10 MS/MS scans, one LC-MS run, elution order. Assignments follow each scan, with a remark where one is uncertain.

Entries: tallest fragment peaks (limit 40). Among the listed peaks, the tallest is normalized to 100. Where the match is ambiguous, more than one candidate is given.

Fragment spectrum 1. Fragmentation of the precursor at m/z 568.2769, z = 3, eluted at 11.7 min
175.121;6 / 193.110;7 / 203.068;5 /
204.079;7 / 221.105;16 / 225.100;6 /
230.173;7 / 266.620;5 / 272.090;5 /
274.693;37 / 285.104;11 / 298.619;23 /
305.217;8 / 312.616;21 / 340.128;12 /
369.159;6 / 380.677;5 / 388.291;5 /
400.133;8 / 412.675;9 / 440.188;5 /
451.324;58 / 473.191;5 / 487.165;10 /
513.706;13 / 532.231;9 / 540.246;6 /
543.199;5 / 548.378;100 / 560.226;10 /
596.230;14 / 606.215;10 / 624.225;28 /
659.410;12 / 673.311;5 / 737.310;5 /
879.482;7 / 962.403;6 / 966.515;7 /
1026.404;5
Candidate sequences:
* [Acetyl]-MSRPYDSM[Oxidation]EPK[TMTpro] | 75%
* [Acetyl]-M[Oxidation]SRPYDSMEPK[TMTpro] | 10%
Localization is not certain.
Fragment assignments, taking the likeliest candidate:
| m/z | ion |
|---|---|
| 203.07 | int. DS |
| 274.69 | y2^2 |
| 305.22 | intact tag |
| 440.19 | b7^2 |
| 451.32 | y1 |
| 513.71 | b8^2 |
| 548.38 | y2 |
| 659.41 | y3-18 |
| 962.40 | b8-64 |
| 1026.40 | b8 |

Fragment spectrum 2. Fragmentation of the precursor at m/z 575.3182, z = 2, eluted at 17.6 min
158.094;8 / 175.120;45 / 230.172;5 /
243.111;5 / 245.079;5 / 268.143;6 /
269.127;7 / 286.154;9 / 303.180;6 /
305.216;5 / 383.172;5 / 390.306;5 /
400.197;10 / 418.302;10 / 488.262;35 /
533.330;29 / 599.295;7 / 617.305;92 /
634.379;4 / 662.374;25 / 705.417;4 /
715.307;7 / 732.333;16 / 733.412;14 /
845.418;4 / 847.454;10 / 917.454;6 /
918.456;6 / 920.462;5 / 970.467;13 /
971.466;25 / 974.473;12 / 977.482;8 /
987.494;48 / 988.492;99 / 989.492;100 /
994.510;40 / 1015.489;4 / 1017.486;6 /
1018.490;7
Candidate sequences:
* [TMTpro]-IDEANQR | 99%
Monoisotopic mass: 1148.6110 Da | Stretches of unproven order: none
Fragment assignments:
| m/z | ion |
|---|---|
| 158.09 | y1-17 |
| 175.12 | y1 |
| 243.11 | int. NQ |
| 245.08 | int. DE |
| 286.15 | y2-17 |
| 303.18 | y2 |
| 305.22 | intact tag |
| 390.31 | a1 |
| 400.20 | y3-17 |
| 418.30 | b1 |
| 488.26 | y4 |
| 533.33 | b2 |
| 599.30 | y5-18 |
| 617.31 | y5 |
| 634.38 | a3 |
| 662.37 | b3 |
| 705.42 | a4 |
| 715.31 | y6-17 |
| 732.33 | y6 |
| 733.41 | b4 |
| 847.45 | b5 |

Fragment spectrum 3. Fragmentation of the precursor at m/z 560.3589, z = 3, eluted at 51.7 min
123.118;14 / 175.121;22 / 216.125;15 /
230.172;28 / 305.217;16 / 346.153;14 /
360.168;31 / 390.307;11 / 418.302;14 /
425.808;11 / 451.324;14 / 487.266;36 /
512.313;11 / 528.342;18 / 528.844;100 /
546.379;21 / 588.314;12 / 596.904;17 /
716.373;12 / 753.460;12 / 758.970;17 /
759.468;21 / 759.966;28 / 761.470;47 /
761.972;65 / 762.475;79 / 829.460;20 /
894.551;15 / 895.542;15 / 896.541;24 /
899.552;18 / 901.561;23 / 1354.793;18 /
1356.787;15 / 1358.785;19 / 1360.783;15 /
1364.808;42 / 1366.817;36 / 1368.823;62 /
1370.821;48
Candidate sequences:
* [TMTpro]-IK[TMTpro]LQTPASGR | 99%
Monoisotopic mass: 1678.0387 Da | Stretches of unproven order: P6-G9
Fragment assignments:
| m/z | ion |
|---|---|
| 175.12 | y1 |
| 305.22 | intact tag |
| 390.31 | a1 |
| 418.30 | b1 |
| 425.81 | b2^2 |
| 487.27 | y5 |
| 546.38 | b4^2 |
| 588.31 | y6 |
| 596.90 | b5^2 |
| 716.37 | y7 |
| 829.46 | y8 |

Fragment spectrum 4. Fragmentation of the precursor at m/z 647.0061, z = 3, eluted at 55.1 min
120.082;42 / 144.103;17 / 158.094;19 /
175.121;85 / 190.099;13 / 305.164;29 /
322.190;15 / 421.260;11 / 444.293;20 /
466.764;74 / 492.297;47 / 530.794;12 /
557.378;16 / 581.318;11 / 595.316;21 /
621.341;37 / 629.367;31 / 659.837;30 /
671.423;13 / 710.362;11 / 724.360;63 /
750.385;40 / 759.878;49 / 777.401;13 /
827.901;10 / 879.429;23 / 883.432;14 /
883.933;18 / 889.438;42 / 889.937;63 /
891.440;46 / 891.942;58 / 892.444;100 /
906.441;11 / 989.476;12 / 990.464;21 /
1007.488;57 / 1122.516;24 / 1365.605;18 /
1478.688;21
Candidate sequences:
* [TMTpro]-RINEDQEEEAVFR | 99%
Monoisotopic mass: 1937.9768 Da | Stretches of unproven order: N3-E4
Fragment assignments:
| m/z | ion |
|---|---|
| 120.08 | F immonium |
| 158.09 | y1-17 |
| 175.12 | y1 |
| 305.16 | y2-17 |
| 322.19 | y2 |
| 421.26 | y3 |
| 466.76 | b5^2 |
| 492.30 | y4 |
| 530.79 | b6^2 |
| 557.38 | b2-17 |
| 595.32 | b7^2 |
| 621.34 | y5 |
| 659.84 | b8^2 |
| 671.42 | b3-17 |
| 724.36 | b9^2 |
| 750.39 | y6 |
| 759.88 | b10^2 |
| 879.43 | y7 |
| 989.48 | y8-18 |
| 990.46 | y8-17 |
| 1007.49 | y8 |
| 1122.52 | y9 |
| 1365.61 | y11 |
| 1478.69 | y12 |

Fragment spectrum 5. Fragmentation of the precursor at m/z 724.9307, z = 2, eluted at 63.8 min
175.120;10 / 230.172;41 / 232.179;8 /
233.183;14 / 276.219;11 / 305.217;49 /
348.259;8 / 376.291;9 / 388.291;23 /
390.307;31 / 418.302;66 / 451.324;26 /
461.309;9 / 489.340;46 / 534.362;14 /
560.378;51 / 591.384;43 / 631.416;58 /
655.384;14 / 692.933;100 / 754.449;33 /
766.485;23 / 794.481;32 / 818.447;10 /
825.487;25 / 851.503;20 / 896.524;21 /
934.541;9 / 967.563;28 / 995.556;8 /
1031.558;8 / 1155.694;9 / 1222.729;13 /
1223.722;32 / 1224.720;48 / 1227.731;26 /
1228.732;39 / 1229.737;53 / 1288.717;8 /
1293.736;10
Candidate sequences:
* [TMTpro]-LAAAYGM[Oxidation]K[TMTpro] | 99%
Monoisotopic mass: 1447.8354 Da | Stretches of unproven order: none
Fragment assignments:
| m/z | ion |
|---|---|
| 305.22 | intact tag |
| 390.31 | a1 |
| 418.30 | b1 |
| 451.32 | y1 |
| 489.34 | b2 |
| 534.36 | y2-64 |
| 560.38 | b3 |
| 591.38 | y3-64 |
| 631.42 | b4 |
| 655.38 | y3 |
| 692.93 | p-64^2 |
| 754.45 | y4-64 |
| 766.49 | a5 |
| 794.48 | b5 |
| 818.45 | y4 |
| 825.49 | y5-64 |
| 851.50 | b6 |
| 896.52 | y6-64 |
| 934.54 | b7-64 |
| 967.56 | y7-64 |
| 1031.56 | y7 |

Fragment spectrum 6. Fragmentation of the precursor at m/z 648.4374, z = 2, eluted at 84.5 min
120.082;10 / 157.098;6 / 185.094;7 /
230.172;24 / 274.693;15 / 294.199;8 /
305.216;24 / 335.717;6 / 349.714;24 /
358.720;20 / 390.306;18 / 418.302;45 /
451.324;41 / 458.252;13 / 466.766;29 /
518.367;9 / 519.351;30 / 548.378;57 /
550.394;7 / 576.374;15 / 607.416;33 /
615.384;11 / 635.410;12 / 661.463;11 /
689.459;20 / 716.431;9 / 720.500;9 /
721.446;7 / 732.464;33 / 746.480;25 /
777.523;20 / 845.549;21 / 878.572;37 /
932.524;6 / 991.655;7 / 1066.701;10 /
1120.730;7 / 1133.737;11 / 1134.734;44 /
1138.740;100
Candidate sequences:
* [TMTpro]-ITGLGVK[TMTpro] | 99%
Monoisotopic mass: 1294.8470 Da | Stretches of unproven order: none
Fragment assignments:
| m/z | ion |
|---|---|
| 157.10 | int. GV |
| 305.22 | intact tag |
| 390.31 | a1 |
| 418.30 | b1 |
| 451.32 | y1 |
| 519.35 | b2 |
| 548.38 | a3 |
| 550.39 | y2 |
| 576.37 | b3 |
| 607.42 | y3 |
| 661.46 | a4 |
| 689.46 | b4 |
| 720.50 | y4 |
| 746.48 | b5 |
| 777.52 | y5 |
| 845.55 | b6 |
| 878.57 | y6 |

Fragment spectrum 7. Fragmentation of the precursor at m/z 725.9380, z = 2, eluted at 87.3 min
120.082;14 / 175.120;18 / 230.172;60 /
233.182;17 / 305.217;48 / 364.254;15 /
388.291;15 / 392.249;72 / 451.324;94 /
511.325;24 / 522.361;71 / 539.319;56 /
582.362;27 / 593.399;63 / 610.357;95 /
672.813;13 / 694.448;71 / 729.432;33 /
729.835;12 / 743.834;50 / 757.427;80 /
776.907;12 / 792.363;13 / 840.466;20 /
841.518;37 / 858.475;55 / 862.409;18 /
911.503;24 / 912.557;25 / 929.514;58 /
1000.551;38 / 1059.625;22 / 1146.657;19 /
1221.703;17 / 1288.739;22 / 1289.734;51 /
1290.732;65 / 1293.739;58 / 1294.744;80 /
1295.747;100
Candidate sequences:
* [TMTpro]-SFAFTAAK[TMTpro] | 99%
Monoisotopic mass: 1449.8477 Da | Stretches of unproven order: none
Fragment assignments:
| m/z | ion |
|---|---|
| 120.08 | F immonium |
| 305.22 | intact tag |
| 364.25 | a1 |
| 392.25 | b1 |
| 451.32 | y1 |
| 511.33 | a2 |
| 522.36 | y2 |
| 539.32 | b2 |
| 582.36 | a3 |
| 593.40 | y3 |
| 610.36 | b3 |
| 694.45 | y4 |
| 729.43 | a4 |
| 757.43 | b4 |
| 840.47 | b5-18 |
| 841.52 | y5 |
| 858.48 | b5 |
| 911.50 | b6-18 |
| 912.56 | y6 |
| 929.51 | b6 |
| 1000.55 | b7 |
| 1059.63 | y7 |

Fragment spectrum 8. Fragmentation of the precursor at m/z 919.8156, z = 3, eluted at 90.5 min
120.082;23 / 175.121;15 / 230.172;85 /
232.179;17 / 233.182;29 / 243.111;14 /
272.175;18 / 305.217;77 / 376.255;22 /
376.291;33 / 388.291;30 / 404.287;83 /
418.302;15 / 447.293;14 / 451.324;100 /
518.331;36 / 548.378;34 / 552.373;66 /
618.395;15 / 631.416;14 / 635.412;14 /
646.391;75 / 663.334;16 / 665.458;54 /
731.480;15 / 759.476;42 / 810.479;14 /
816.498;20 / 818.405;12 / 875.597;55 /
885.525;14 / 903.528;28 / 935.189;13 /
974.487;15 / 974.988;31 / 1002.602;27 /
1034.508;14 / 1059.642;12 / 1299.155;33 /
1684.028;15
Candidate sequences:
* [TMTpro]-NEDELELRESDVVDVMEK[TMTpro] | 60%
Fragment assignments:
| m/z | ion |
|---|---|
| 305.22 | intact tag |
| 451.32 | y1 |
| 663.33 | b3 |
| 810.48 | y4 |
| 974.49 | b14^2 |
| 974.99 | b14^2+i |
| 1034.51 | b6 |

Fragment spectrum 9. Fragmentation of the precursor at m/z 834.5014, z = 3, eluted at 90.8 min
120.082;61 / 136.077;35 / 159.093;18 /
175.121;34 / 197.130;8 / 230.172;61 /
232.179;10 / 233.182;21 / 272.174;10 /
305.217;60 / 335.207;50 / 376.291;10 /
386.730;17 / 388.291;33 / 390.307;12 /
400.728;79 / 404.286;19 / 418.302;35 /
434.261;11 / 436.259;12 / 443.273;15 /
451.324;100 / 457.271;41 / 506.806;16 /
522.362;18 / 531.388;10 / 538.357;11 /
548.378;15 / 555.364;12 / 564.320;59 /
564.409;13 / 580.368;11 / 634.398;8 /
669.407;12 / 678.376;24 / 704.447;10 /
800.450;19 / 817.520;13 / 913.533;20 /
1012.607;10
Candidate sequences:
* [TMTpro]-FK[TMTpro]PNTPIGMLDVEK[TMTpro] | 60%
Fragment assignments:
| m/z | ion |
|---|---|
| 120.08 | F immonium |
| 305.22 | intact tag |
| 451.32 | y1 |
| 580.37 | y2 |
| 800.45 | y12-18^2 |

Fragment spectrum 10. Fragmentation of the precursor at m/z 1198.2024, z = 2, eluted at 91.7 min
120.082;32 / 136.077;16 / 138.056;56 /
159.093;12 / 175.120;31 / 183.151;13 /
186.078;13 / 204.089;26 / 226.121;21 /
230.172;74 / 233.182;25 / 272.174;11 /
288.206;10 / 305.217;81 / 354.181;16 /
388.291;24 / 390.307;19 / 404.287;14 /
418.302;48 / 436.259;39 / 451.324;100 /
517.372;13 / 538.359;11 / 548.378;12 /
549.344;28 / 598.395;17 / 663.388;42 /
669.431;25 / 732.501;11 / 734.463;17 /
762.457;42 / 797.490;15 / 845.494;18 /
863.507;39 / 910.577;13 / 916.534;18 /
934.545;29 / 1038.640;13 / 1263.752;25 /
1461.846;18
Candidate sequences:
* [TMTpro]-MLNVTAPTPQQLQAFK[TMTpro] | 99%
Monoisotopic mass: 2394.3590 Da | Stretches of unproven order: P7-T8, P9-Q10
Fragment assignments:
| m/z | ion |
|---|---|
| 120.08 | F immonium |
| 226.12 | int. PQ |
| 305.22 | intact tag |
| 354.18 | int. PQQ |
| 436.26 | b1 |
| 451.32 | y1 |
| 549.34 | b2 |
| 598.40 | y2 |
| 663.39 | b3 |
| 669.43 | y3 |
| 734.46 | a4 |
| 762.46 | b4 |
| 797.49 | y4 |
| 845.49 | b5-18 |
| 863.51 | b5 |
| 910.58 | y5 |
| 916.53 | b6-18 |
| 934.55 | b6 |
| 1038.64 | y6 |
| 1263.75 | y8 |
| 1461.85 | y10 |

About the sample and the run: Sample: Mus musculus. The study examines how protein solubility changes in mouse neocortex during aging, profiling the insoluble proteome (insolubilome) as a readout of proteostasis. Neocortex tissue fractions from mice of different ages were labelled with 18-plex TMT, pooled and fractionated, so every run contains all conditions. The proteins underwent trypsin digestion. Instrument and fragmentation method: Orbitrap Exploris 480, HCD.